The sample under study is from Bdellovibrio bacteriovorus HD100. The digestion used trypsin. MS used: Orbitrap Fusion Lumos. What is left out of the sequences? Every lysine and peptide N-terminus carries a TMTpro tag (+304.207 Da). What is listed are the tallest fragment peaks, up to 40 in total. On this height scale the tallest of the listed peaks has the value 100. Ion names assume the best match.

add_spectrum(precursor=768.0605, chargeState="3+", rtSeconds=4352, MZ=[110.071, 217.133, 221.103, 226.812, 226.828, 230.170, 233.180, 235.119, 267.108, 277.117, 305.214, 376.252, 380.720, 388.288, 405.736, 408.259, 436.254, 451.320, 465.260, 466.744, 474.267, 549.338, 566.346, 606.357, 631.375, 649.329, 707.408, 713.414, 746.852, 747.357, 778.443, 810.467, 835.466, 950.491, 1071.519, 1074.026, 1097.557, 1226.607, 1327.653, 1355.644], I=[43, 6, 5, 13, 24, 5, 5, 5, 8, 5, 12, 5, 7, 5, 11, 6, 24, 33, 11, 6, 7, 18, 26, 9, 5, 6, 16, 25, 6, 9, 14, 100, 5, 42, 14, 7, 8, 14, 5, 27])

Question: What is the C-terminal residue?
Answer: The residue is lysine (K).

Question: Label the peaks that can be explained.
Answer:
* 451.320 = y1 +K
* 566.346 = y2 +D
* 713.414 = y3 +F
* 810.467 = y4 +P
* 405.736 = y4++
* 474.267 = y5++ +H
* 436.254 = b1 +M
* 549.338 = b2 +L
* 606.357 = b3 +G
* 707.408 = b4 +T
* 778.443 = b5 +A
* 835.466 = b6 +G
* 950.491 = b7 +D
* 1097.557 = b8 +F
* 1226.607 = b9 +E
* 1355.644 = b10 +E
* 746.852 = b11++ +H
* 465.260 = y5-H2O++
* 408.259 = a1
* 1327.653 = a10
* 235.119 = int. HP
* 267.108 = int. EH
* 277.117 = int. FE
* 110.071 = imm. H
* 305.214 = intact tag
* 747.357 = b11++ iso1

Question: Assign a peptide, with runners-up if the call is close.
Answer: MLGTAGDFEEHPFDK
Posterior probability: 0.99

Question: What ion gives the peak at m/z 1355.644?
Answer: The peak at m/z 1355.644 is b10: the first 10 residues (MLGTAGDFEE), charge 1+.

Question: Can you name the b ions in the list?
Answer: b1, b2, b3, b4, b5, b6, b7, b8, b9, b10 and b11.

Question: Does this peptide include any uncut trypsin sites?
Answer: None.